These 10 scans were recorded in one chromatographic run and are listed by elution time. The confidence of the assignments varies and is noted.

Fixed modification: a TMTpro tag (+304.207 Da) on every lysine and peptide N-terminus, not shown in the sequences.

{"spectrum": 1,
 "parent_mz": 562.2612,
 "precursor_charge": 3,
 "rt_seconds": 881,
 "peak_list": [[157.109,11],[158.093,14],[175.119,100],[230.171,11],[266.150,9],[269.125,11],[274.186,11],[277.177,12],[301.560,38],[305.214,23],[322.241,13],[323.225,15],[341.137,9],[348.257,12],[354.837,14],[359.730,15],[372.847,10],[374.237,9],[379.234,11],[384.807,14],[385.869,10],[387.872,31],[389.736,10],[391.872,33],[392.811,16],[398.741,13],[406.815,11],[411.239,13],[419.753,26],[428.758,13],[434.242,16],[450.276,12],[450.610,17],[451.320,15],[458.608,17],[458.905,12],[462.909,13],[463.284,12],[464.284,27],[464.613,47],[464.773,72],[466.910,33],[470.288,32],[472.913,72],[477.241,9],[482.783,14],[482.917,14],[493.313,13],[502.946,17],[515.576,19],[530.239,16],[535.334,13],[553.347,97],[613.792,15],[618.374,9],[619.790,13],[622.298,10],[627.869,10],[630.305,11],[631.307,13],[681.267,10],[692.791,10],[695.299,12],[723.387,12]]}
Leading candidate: unassigned
Measured neutral mass: 1683.762 Da

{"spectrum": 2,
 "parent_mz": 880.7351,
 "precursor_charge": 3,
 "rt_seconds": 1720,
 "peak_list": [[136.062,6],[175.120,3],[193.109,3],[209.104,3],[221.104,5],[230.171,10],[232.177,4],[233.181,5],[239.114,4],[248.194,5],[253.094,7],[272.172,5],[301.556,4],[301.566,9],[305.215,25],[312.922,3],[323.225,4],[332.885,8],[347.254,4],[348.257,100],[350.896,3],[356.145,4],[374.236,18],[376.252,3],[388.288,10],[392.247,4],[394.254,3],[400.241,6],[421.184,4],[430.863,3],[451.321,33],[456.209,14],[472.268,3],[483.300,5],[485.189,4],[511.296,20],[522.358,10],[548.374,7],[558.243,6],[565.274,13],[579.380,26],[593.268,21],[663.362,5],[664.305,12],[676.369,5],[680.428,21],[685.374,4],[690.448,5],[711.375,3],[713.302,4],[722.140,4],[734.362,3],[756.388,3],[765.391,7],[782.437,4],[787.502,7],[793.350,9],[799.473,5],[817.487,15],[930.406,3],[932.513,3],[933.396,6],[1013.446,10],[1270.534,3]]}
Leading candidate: unidentified
Measured neutral mass: 2639.183 Da

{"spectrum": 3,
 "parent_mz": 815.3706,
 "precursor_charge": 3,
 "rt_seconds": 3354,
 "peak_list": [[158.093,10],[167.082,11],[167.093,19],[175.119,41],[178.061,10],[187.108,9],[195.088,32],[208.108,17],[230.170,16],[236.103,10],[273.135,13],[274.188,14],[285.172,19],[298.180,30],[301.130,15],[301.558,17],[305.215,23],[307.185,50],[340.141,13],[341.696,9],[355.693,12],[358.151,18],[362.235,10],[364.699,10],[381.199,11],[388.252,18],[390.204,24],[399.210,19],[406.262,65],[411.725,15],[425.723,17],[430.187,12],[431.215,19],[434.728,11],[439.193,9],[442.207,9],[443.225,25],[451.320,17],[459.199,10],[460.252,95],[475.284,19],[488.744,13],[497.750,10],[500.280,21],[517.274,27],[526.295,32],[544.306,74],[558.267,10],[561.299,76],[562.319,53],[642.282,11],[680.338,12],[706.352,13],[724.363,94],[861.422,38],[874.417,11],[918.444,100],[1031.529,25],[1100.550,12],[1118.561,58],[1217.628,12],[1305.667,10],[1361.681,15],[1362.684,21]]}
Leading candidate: unknown
Measured neutral mass: 2443.090 Da

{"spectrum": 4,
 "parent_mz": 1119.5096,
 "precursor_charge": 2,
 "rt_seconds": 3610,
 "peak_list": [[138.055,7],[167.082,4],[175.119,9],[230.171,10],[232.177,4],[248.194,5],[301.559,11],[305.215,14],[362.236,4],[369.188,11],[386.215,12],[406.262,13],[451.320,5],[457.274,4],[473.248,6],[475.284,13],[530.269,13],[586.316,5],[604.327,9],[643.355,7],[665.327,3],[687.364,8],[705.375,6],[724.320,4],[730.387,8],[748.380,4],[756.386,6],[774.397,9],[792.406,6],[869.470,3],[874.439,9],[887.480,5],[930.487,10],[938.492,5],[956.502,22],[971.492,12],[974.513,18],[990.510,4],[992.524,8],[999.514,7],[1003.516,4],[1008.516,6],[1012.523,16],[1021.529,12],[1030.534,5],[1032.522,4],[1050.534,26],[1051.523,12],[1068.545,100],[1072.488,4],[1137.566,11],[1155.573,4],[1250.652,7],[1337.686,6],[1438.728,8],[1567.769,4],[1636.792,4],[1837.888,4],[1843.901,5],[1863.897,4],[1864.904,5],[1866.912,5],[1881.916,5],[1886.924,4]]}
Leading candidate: TS(ph)ETSIS(ph)PPGSSIGSPNR (confidence 95%)
Elemental formula: C80[13C]7H147N23[15N]2O39P2; Measured neutral mass: 2237.005 Da
Identified fragments: 175.119 -> y1+ +R | 386.215 -> y3+ +PN | 473.248 -> y4+ +S | 530.269 -> y5+ +G | 643.355 -> y6+ +I | 730.387 -> y7+ +S | 874.439 -> y9+ +GS | 971.492 -> y10+ +P | 1068.545 -> y11+ +P | 406.262 -> b1+ +T | 369.188 -> y3-NH3+ | 1050.534 -> y11-H2O+ | 1051.523 -> y11-NH3+ | 1137.566 -> y12-H3PO4+ | 1250.652 -> y13-H3PO4+ | 1337.686 -> y14-H3PO4+ | 1438.728 -> y15-H3PO4+ | 1567.769 -> y16-H3PO4+ | 475.284 -> b2-H3PO4+ | 604.327 -> b3-H3PO4+ | 705.375 -> b4-H3PO4+ | 792.406 -> b5-H3PO4+ | 1072.488 -> b7-H3PO4+ | 305.215 -> whole tag

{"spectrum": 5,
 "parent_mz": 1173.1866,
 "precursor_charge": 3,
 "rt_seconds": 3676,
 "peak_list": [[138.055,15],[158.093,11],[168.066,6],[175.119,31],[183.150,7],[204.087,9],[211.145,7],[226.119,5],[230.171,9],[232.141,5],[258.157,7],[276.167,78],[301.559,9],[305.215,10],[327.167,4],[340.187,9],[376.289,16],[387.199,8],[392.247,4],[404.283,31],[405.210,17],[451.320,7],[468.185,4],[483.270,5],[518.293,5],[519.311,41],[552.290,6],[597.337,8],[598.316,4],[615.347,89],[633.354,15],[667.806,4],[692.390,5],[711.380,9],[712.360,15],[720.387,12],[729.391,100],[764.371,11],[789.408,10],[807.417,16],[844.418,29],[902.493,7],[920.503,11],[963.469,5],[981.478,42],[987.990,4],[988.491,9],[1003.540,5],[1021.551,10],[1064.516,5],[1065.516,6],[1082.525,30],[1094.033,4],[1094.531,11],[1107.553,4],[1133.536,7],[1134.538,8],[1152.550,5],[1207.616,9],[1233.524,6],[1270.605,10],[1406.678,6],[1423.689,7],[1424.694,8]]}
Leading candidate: no reliable match
Measured neutral mass: 3516.538 Da

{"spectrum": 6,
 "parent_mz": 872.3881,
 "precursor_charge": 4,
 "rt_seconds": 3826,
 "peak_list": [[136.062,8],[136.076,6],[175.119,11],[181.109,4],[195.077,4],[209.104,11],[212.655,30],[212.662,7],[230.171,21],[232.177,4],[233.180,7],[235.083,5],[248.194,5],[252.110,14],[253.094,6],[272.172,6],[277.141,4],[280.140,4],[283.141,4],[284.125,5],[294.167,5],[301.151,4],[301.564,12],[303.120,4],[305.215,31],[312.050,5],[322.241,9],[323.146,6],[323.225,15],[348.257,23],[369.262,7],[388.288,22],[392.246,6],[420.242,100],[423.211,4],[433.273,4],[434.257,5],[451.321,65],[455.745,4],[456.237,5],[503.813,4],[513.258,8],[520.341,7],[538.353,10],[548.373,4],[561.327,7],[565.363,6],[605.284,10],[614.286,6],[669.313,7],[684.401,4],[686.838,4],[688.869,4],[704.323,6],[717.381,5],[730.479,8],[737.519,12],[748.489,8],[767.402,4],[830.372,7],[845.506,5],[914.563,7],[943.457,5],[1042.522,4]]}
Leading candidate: unidentified
Measured neutral mass: 3485.523 Da

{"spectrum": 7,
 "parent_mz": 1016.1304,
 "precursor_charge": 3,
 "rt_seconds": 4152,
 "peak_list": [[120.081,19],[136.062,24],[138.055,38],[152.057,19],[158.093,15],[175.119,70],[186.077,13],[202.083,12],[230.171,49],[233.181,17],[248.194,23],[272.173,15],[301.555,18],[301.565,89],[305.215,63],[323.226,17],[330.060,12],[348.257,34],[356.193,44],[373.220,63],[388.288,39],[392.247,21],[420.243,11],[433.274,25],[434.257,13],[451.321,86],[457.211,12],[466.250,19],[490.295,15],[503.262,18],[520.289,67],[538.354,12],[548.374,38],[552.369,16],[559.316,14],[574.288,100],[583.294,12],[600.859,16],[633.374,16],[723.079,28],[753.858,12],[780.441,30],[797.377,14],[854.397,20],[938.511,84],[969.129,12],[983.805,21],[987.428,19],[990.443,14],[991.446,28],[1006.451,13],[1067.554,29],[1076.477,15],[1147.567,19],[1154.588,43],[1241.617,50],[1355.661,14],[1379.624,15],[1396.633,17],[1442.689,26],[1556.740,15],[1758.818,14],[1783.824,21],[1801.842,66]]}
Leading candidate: QGS(ph)RESTDGSTNSNSSEGTFIFPTR (confidence 75%) / QGSRES(ph)TDGSTNSNSSEGTFIFPTR (confidence 20%)
Positional isomers that this scan does not fully resolve.
Measured neutral mass: 3045.369 Da
Identified fragments under the best match: 175.119 -> y1+ +R | 373.220 -> y3+ +PT | 520.289 -> y4+ +F | 633.374 -> y5+ +I | 780.441 -> y6+ +F | 938.511 -> y8+ +GT | 1067.554 -> y9+ +E | 1154.588 -> y10+ +S | 1241.617 -> y11+ +S | 1355.661 -> y12+ +N | 1442.689 -> y13+ +S | 1556.740 -> y14+ +N | 1801.842 -> y17+ +GST | 433.274 -> b1+ +Q | 490.295 -> b2+ +G | 158.093 -> y1-NH3+ | 356.193 -> y3-NH3+ | 503.262 -> y4-NH3+ | 1783.824 -> y17-H2O+ | 559.316 -> b3-H3PO4+ | 466.250 -> b6-H3PO4++ | 1147.567 -> b8-H3PO4+ | 574.288 -> b8-H3PO4++ | 753.858 -> b12-H3PO4++ | 797.377 -> b13-H3PO4++ | 854.397 -> b14-H3PO4++ | 202.083 -> NS internal | 120.081 -> immonium F | 305.215 -> whole tag

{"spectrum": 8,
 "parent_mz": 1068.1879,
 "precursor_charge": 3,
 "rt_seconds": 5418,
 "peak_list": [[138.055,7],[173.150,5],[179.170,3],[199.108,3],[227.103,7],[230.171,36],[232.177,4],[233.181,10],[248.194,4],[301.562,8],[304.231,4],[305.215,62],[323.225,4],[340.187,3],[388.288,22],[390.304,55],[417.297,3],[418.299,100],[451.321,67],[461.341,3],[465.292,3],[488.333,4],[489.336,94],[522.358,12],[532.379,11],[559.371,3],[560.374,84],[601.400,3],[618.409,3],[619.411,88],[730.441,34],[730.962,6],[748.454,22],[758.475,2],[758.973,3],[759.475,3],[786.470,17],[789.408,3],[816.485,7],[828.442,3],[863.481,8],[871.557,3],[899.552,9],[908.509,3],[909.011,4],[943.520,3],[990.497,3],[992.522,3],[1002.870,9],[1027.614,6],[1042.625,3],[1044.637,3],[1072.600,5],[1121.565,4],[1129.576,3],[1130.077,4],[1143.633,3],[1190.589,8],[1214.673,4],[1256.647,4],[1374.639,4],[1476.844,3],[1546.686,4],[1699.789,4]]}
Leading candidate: none found
Measured neutral mass: 3201.542 Da

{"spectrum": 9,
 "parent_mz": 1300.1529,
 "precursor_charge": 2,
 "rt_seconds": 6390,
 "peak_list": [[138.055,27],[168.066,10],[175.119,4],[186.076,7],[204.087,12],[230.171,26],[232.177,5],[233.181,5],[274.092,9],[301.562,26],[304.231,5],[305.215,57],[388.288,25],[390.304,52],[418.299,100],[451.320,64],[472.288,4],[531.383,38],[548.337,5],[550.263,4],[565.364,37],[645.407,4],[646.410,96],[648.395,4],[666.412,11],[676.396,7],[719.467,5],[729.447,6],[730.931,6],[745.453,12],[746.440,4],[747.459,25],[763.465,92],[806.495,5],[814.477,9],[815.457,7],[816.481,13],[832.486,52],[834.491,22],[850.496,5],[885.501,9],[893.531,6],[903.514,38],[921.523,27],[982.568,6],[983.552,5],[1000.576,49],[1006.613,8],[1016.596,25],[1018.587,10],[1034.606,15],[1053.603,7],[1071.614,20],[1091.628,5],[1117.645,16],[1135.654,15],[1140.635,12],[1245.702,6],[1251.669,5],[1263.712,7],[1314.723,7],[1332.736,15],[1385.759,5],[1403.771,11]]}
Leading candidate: ILDTSSLTQS(ph)APAS(ph)PTNK (confidence 99%)
Elemental formula: C93[13C]14H183N23[15N]4O42P2; Measured neutral mass: 2598.291 Da
Identified fragments: 451.320 -> y1+ +K | 565.364 -> y2+ +N | 666.412 -> y3+ +T | 763.465 -> y4+ +P | 418.299 -> b1+ +I | 531.383 -> b2+ +L | 646.410 -> b3+ +D | 747.459 -> b4+ +T | 834.491 -> b5+ +S | 921.523 -> b6+ +S | 1034.606 -> b7+ +L | 1135.654 -> b8+ +T | 1263.712 -> b9+ +Q | 548.337 -> y2-NH3+ | 648.395 -> y3-H2O+ | 745.453 -> y4-H2O+ | 746.440 -> y4-NH3+ | 832.486 -> y5-H3PO4+ | 1000.576 -> y7-H3PO4+ | 1071.614 -> y8-H3PO4+ | 729.447 -> b4-H2O+ | 816.481 -> b5-H2O+ | 903.514 -> b6-H2O+ | 1016.596 -> b7-H2O+ | 1117.645 -> b8-H2O+ | 1245.702 -> b9-H2O+ | 1332.736 -> b10-H3PO4+ | 1403.771 -> b11-H3PO4+ | 390.304 -> a1+ | 719.467 -> a4+ | 806.495 -> a5+ | 893.531 -> a6+ | 1006.613 -> a7+ | 305.215 -> whole tag

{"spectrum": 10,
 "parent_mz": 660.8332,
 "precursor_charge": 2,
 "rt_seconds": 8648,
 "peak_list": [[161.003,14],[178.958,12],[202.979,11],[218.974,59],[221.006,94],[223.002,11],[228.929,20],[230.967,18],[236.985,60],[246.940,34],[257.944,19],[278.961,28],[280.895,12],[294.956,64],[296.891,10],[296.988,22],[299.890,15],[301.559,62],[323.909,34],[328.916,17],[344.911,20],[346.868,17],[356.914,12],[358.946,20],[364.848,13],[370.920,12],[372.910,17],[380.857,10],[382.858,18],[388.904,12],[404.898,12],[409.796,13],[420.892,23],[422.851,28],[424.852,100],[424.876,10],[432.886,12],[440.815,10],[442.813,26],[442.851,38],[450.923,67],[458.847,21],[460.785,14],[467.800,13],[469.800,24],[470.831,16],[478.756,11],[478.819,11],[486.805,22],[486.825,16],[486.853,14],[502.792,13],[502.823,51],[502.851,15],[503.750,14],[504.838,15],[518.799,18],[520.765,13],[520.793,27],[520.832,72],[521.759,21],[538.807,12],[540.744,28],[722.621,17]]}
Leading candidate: no confident match
Measured neutral mass: 1319.652 Da

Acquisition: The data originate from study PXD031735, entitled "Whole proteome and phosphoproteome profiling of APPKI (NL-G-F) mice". Sample origin: Mus musculus. Experimental condition: material: brain. The proteins had been digested by trypsin. Recorded with HCD fragmentation (instrument: Q Exactive HF).